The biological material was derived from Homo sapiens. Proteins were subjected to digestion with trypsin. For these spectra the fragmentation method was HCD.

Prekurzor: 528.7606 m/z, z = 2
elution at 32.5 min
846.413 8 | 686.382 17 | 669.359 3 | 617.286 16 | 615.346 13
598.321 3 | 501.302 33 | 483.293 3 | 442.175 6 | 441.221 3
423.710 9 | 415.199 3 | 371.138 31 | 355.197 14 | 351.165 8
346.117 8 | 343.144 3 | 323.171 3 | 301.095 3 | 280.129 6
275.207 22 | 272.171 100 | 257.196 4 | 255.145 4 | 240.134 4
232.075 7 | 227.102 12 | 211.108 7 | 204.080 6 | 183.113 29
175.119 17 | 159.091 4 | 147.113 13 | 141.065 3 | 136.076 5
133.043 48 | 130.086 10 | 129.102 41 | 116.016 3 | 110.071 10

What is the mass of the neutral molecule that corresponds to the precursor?
It is 1055.507 Da, since (m/z − 1.00728) × 2 gives that value.

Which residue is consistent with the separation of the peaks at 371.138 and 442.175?
For a gap of 71.037, the match is alanine (A), with residue mass 71.037.

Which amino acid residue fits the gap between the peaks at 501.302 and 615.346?
The gap equals 114.044 and corresponds to asparagine (N), which has a residue mass of 114.043.

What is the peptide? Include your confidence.
[Gln->pyro-Glu]-QVC[Carbamidomethyl]ANPEKK (prob. 0.99)

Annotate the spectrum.
133.043 is C(cam) immonium | 129.102 is y1-H2O | 501.302 is y4 | 371.138 is b3 | 183.113 is a2 | 275.207 is y2 | 686.382 is y6 | 355.197 is internal-PEK | 147.113 is y1 | 615.346 is y5 | 130.086 is y1-NH3 | 423.710 is y7^2+ | 846.413 is y7 | 346.117 is internal-C[Carbamidomethyl]AN | 211.108 is b2 | 442.175 is b4 | 257.196 is y2-H2O | 598.321 is y5-NH3 | 343.144 is a3 | 669.359 is y6-NH3 | 483.293 is y4-H2O | 415.199 is y7-NH3^2+